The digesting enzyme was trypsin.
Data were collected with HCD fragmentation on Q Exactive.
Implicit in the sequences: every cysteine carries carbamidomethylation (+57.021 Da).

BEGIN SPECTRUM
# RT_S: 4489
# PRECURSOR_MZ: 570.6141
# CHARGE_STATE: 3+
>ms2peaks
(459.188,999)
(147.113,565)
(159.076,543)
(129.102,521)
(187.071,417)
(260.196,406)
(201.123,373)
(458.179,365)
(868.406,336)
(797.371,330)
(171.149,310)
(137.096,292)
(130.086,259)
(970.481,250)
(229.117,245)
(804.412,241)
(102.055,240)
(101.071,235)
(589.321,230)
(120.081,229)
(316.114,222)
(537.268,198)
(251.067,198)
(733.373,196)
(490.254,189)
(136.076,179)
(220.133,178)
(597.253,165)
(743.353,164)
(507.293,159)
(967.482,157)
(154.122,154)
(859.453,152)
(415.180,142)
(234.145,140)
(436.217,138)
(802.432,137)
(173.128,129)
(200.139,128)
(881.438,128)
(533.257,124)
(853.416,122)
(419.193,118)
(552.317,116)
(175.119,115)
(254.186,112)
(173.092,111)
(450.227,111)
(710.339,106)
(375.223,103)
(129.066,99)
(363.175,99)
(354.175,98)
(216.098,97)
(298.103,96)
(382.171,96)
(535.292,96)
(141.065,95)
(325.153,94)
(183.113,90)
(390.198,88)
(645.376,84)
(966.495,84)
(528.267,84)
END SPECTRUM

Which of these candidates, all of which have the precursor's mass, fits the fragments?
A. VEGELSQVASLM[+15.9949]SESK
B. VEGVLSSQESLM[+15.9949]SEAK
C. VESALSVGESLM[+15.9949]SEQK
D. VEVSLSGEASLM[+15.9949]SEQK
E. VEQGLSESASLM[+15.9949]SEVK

A, which is VEGELSQVASLM[+15.9949]SESK. Matched b and y ions: 11 for A, 2 for B, 2 for C, 2 for D and 5 for E.

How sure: 0.99
Explained peaks: Imm-Q = 101.07 | Imm-E = 102.06 | y(1)-18 = 129.10 | y(1)-17 = 130.09 | y(1) = 147.11 | y(3)-18^2 = 173.09 | a(2) = 201.12 | b(2) = 229.12 | y(2) = 234.15 | internal EGE-18 = 298.10 | internal EGE = 316.11 | b(4) = 415.18 | internal ASLM[+15.9949] = 419.19 | b(5) = 528.27 | y(5)-64 = 533.26 | y(5) = 597.25 | y(6) = 710.34 | y(7)-64 = 733.37 | b(7) = 743.35 | y(7) = 797.37 | y(8)-64 = 804.41 | y(8) = 868.41 | y(9) = 967.48